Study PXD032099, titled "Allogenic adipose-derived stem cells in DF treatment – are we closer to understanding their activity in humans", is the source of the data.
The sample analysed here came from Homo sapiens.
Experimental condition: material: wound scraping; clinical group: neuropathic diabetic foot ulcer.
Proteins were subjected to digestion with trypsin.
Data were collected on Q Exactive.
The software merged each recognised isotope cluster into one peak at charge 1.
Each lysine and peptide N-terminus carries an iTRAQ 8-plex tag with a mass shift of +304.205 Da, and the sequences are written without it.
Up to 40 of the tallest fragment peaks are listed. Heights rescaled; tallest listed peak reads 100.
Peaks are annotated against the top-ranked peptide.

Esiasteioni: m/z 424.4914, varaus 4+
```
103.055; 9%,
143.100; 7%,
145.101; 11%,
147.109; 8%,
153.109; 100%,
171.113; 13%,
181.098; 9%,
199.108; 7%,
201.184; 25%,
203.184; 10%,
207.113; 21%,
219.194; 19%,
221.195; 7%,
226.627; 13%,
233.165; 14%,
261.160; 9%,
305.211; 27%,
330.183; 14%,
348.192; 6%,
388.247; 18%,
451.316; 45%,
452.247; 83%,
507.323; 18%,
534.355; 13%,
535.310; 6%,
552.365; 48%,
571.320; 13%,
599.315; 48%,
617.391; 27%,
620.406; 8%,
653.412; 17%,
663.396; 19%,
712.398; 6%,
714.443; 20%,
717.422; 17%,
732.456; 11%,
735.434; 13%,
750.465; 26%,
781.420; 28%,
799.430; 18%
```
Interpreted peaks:
y1+ +K 451.316
b1+ +M(+15.99) 452.247
b2+ +F 599.315
b3+ +I 712.398
a2+ 571.320
tag ion 305.211
Peptide matches: {"M(+15.99)FIQQEFK": 0.70}